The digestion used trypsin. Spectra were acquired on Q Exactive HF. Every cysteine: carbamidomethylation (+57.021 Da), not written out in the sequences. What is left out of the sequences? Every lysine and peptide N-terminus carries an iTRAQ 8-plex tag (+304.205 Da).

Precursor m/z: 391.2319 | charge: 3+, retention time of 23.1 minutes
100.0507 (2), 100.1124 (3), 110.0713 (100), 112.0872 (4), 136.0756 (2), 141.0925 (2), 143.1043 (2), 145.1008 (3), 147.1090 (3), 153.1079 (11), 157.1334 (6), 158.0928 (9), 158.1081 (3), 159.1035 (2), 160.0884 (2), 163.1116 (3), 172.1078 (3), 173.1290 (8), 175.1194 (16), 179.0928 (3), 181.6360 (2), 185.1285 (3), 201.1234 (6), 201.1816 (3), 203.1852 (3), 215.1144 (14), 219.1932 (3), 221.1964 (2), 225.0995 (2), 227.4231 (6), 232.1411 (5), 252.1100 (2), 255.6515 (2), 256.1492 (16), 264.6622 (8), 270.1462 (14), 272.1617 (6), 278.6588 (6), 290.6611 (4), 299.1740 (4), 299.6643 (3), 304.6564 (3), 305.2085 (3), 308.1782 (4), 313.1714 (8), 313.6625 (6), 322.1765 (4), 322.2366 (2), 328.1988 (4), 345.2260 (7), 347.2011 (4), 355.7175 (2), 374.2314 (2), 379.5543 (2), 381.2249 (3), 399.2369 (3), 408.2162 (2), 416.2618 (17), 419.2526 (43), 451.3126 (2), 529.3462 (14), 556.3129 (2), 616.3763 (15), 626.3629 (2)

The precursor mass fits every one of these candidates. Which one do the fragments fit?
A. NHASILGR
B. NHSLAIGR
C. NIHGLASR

Best fit: B
Matches (b and y ions) = 7 for A, 10 for B and 2 for C.

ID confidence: 99%
Ion assignments: Imm-H = 110.0713; Imm-R-17 = 112.0872; internal LA-28 = 157.1334; y1-17 = 158.0928; internal SL-28 = 173.1290; y1 = 175.1194; internal LA = 185.1285; internal SL = 201.1234; y2-17 = 215.1144; internal HS = 225.0995; y2 = 232.1411; b2-17^2 = 270.1462; internal SLA = 272.1617; b2^2 = 278.6588; b3-18^2 = 313.1714; b3-17^2 = 313.6625; b3^2 = 322.1765; y3-17 = 328.1988; y3 = 345.2260; y4-17 = 399.2369; y4 = 416.2618; b1 = 419.2526; y5 = 529.3462; b2 = 556.3129; y6 = 616.3763